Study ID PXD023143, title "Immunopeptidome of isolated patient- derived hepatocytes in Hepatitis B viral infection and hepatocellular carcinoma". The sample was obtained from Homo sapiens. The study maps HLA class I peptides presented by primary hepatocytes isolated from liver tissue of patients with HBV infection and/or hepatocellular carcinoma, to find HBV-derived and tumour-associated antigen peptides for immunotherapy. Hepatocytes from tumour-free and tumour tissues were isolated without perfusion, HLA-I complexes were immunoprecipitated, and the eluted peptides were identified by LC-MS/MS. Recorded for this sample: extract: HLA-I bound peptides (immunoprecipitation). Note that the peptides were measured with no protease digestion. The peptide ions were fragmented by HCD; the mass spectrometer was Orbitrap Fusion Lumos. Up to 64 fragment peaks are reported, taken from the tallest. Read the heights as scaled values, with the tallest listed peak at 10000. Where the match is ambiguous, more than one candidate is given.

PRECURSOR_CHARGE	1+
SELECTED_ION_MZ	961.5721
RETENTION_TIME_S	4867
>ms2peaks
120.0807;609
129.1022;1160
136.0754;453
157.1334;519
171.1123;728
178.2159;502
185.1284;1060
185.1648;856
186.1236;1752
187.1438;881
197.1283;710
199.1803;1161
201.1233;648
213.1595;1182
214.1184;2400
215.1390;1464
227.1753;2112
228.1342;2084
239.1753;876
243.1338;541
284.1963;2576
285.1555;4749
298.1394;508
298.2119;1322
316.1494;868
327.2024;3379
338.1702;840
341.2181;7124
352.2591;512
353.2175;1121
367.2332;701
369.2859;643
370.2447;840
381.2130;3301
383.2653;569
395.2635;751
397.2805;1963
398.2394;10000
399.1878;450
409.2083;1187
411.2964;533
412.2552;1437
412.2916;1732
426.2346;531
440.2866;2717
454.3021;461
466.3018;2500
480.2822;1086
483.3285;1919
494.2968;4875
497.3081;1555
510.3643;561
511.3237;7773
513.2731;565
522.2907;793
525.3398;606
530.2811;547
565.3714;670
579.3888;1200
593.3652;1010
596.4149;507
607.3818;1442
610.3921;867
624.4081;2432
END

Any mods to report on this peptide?
No, there is none to report.

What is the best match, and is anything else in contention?
ILNVAIVGY
Assignment confidence: almost certain
Also possible: none found

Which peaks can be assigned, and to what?
immonium Y = 136.0754 | a2 = 199.1803 | b2 = 227.1753 | internal VAI = 284.1963 | internal NVA = 285.1555 | internal LNV = 327.2024 | y3 = 338.1702 | b3 = 341.2181 | internal VAIV = 383.2653 | internal LNVA = 398.2394 | a4 = 412.2916 | b4 = 440.2866 | a5 = 483.3285 | b5-NH3 = 494.2968 | b5 = 511.3237 | y5 = 522.2907 | a6 = 596.4149 | b6-NH3 = 607.3818 | b6 = 624.4081